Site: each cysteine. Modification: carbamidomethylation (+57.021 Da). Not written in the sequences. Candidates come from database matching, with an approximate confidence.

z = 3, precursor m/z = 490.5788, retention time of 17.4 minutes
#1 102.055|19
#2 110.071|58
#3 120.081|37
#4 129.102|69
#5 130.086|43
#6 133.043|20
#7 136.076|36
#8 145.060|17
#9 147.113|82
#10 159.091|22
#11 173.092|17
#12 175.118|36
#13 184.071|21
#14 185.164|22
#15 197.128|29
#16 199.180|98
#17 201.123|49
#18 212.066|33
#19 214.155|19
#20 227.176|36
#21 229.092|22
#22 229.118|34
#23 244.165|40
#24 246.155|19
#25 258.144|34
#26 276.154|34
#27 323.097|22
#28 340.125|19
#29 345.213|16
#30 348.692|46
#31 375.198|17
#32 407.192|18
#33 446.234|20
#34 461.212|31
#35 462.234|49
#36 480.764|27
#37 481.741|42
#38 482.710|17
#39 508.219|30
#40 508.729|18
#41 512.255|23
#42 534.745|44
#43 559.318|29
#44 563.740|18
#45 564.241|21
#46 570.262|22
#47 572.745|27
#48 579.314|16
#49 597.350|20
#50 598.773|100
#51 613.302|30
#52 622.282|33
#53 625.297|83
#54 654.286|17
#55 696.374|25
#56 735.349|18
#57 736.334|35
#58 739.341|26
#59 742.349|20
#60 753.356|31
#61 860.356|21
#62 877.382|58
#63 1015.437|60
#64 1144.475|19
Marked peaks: 175.118 (y1 +R), 246.155 (y2 +A), 375.198 (y3 +E), 512.255 (y4 +H), 613.302 (y5 +T), 742.349 (y6 +E), 407.192 (y7++ +A), 1015.437 (y9 +SD), 508.219 (y9++), 1144.475 (y10 +E), 572.745 (y10++), 622.282 (y11++ +V), 227.176 (b2 +IL), 563.740 (y10-H2O++), 564.241 (y10-NH3++), 199.180 (a2), 102.055 (imm. E), 110.071 (imm. H)
Peptide: ILVESDAETHEAR
Estimated confidence: 0.99
Modifications: none
Formula: C61H100N18O24
Precursor error: -0.8 ppm
Protein match: Uracil phosphoribosyltransferase homolog (NEZAVI_LOCUS741, A0A9P0E8F7)
Location: 137-149
Neutral mass: 1468.715 Da

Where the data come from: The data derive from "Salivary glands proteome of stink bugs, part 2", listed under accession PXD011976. Species sampled: Nezara viridula. The digesting enzyme was trypsin. Instrument | Q Exactive Plus.